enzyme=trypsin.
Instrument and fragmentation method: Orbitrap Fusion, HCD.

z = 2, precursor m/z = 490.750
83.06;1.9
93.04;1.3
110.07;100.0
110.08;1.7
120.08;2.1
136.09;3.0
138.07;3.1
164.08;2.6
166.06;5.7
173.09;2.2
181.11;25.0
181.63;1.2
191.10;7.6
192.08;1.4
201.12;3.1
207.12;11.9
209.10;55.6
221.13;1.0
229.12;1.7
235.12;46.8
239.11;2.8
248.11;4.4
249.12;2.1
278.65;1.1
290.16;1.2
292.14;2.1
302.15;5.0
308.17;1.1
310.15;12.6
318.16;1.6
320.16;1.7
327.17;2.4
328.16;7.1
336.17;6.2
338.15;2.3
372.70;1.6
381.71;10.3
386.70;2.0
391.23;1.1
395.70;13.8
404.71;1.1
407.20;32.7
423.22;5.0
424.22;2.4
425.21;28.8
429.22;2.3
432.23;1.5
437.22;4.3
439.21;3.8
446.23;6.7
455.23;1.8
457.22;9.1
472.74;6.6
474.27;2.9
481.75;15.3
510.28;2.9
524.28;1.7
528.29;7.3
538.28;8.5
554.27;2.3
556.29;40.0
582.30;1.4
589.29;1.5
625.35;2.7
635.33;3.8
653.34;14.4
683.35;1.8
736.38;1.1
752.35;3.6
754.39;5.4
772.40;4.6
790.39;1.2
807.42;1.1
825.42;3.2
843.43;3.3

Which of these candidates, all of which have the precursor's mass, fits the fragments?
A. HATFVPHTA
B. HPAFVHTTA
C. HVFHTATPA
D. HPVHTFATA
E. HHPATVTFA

Answer: A, HATFVPHTA. Matched b and y ions: 16 for A, 6 for B, 2 for C, 6 for D and 3 for E.

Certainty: 99%
Explained peaks: imm(H) (110.07), imm(F) (120.08), y2-H2O (173.09), a2 (181.11), y2 (191.10), int(PH-CO) (207.12), b2 (209.10), int(TF-CO) (221.13), int(PH) (235.12), int(HT) (239.11), int(TF) (249.12), b5^2+ (278.65), b3-H2O (292.14), int(ATF-H2O) (302.15), b3 (310.15), int(PHT-H2O) (318.16), int(ATF) (320.16), b6^2+ (327.17), y3 (328.16), int(PHT) (336.17), b7^2+ (395.70), y4-H2O (407.20), y4 (425.21), a4 (429.22), b8-H2O^2+ (437.22), b4-H2O (439.21), b8^2+ (446.23), b4 (457.22), precursor-H2O^2+ (481.75), y5 (524.28), a5 (528.29), b5-H2O (538.28), b5 (556.29), a6 (625.35), b6-H2O (635.33), b6 (653.34), y7-H2O (754.39), y7 (772.40), b7 (790.39), y8-H2O (825.42), y8 (843.43)